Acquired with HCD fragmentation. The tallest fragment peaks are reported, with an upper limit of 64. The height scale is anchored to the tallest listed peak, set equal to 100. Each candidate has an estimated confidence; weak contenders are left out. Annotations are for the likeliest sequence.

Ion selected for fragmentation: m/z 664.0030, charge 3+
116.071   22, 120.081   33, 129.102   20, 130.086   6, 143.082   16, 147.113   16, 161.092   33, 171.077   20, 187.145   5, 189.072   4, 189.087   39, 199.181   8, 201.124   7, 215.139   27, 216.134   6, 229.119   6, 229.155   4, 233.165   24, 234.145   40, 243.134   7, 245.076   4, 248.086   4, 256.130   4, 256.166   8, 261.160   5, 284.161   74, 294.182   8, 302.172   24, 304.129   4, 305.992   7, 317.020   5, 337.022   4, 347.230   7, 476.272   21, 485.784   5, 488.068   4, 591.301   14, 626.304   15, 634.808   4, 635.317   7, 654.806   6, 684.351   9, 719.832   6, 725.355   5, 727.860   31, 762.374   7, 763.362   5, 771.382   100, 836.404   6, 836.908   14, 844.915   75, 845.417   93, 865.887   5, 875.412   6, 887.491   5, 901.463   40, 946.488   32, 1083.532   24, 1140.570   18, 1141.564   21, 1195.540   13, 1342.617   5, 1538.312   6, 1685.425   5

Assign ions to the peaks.
147.113	y1 +K
234.145	y2 +S
347.230	y3 +I
476.272	y4 +E
591.301	y5 +D
946.488	y9
1083.532	y10 +H
1140.570	y11 +G
634.808	y12^2 +Q
684.351	y13^2 +V
727.860	y14^2 +S
771.382	y15^2 +S
844.915	y16^2 +F
901.463	y17^2 +L
189.087	b2 +ST
302.172	b3 +L
129.102	y1-H2O
130.086	y1-NH3
216.134	y2-H2O
626.304	y12-NH3^2
762.374	y15-H2O^2
836.404	y16-NH3^2
171.077	b2-H2O
284.161	b3-H2O
161.092	a2
187.145	int TL-CO
201.124	int IS
215.139	int TL
229.119	int ID
233.165	int LF-CO
243.134	int EI
245.076	int DE
261.160	int LF
120.081	imm(F)
845.417	y16^2 isotope
1141.564	y11 isotope

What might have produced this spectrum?
STLFSSVQGHGNAIDEISK - firm